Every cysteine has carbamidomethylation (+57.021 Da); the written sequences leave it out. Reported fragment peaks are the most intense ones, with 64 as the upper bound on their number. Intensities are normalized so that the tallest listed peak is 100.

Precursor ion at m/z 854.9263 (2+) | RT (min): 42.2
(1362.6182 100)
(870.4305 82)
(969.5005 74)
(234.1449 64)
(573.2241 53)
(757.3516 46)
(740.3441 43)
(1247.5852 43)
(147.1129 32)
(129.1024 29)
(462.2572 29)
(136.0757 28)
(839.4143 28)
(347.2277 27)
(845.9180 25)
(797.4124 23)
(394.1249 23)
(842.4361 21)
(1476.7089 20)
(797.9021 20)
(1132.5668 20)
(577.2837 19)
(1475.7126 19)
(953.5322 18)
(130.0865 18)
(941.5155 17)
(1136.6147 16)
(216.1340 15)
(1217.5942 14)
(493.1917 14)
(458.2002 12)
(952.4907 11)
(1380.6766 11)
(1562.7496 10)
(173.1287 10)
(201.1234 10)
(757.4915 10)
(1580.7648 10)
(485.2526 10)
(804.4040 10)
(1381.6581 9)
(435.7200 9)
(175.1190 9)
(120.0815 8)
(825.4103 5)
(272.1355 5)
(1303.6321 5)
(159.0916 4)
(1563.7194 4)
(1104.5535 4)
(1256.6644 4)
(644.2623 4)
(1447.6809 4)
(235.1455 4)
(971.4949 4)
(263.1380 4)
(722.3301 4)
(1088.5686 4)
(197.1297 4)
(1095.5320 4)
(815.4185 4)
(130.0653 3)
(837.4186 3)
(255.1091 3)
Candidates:
1. DRGEDALIVYDDLSK (0.99)
Monoisotopic mass: 1707.8315 Da
Precursor mass error: +3.8 ppm
Bond coverage: 14 of 14
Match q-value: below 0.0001
Observed mass: 1707.838 Da
Ion assignments: {"y1": 147.1129, "y2": 234.1449, "y3": 347.2277, "y4": 462.2572, "y5": 577.2837, "y6": 740.3441, "y7": 839.4143, "y8": 952.4907, "y10": 1136.6147, "y12": 1380.6766, "y14++": 797.4124, "b2": 272.1355, "b4": 458.2002, "b5": 573.2241, "b6": 644.2623, "b7": 757.3516, "b8": 870.4305, "b8++": 435.7200, "b9": 969.5005, "b9++": 485.2526, "b10": 1132.5668, "b11": 1247.5852, "b12": 1362.6182, "b13": 1475.7126, "b14": 1562.7496, "y1-H2O": 129.1024, "y1-NH3": 130.0865, "y2-H2O": 216.1340, "y6-H2O": 722.3301, "b2-NH3": 255.1091, "a8": 842.4361, "precursor-H2O++": 845.9180, "internal-LS-CO": 173.1287, "internal-LS": 201.1234, "internal-VY-CO": 235.1455, "internal-VY": 263.1380, "internal-YDD": 394.1249, "internal-VYDD": 493.1917, "Imm-Y": 136.0757, "b13 M+1": 1476.7089}

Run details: Protease: trypsin. Spectra were recorded on Q Exactive HF using HCD fragmentation.